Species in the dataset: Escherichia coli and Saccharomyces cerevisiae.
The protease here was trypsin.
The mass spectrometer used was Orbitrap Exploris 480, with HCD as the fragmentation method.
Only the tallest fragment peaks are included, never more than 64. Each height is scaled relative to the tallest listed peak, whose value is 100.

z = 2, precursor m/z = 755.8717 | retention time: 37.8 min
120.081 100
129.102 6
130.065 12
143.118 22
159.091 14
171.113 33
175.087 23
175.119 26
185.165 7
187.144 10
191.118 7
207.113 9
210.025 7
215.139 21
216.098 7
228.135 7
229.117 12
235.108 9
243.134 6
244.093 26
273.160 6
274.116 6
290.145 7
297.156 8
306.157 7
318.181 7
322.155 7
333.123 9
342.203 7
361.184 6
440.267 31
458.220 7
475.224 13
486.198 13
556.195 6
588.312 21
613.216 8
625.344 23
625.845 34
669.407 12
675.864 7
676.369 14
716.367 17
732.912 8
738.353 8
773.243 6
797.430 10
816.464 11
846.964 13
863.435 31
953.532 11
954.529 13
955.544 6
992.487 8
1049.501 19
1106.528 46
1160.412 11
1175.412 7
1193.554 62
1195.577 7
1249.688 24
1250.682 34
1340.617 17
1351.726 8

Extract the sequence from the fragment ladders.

A neutral mass of 1509.729 Da follows from the precursor at m/z 755.8717 with charge 2+.

The y ions, taken from the C-terminus, build up from water plus a proton (19.018):
y1 175.119: +156.101 = R
y2 290.145: +115.026 = D
y3 361.184: +71.039 = A
y4 475.224: +114.040 = N
y5 588.312: +113.088 = L/I
y6 716.367: +128.055 = Q
y7 863.435: +147.068 = F
y8 992.487: +129.052 = E
y9 1049.501: +57.014 = G
y10 1106.528: +57.027 = G
y11 1193.554: +87.026 = S
y12 1340.617: +147.063 = F
Gap between the last y ion and the whole peptide (MH+): 170.12 = perhaps A + V, or G + L/I (order unknown)

In the b series, reading runs from the N-terminus and begins at a proton (1.007):
b2 171.113: +170.106 = perhaps A + V, or G + L/I (order unknown)
b3 318.181: +147.068 = F

The steps fix (170.106 Da)FSGGEFQLNADR, where a mass stands for residues that they leave open. Each L may be isoleucine.

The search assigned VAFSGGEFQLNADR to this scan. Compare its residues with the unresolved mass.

170.106 = VA (calculated 170.106)
Calculated mass 1509.721 Da; observed 1509.729 Da.

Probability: 90%
Explained peaks:
imm(F)	120.081
y11	1193.554
y10	1106.528
b2	171.113
y7	863.435
y1	175.119
a2	143.118
y5	588.312
y9	1049.501
y12	1340.617
y6	716.367
y4	475.224
FS internal	235.108
FS-CO internal	207.113
y8	992.487
y2	290.145
LN internal	228.135
b3	318.181
y3	361.184
Apparently also in the isolation window: GDALTLVELTPAQHFTKPPAR, 3+, precursor 754.75. Ions: b3 244.093, y6 669.407, y8 953.532, y11 1249.688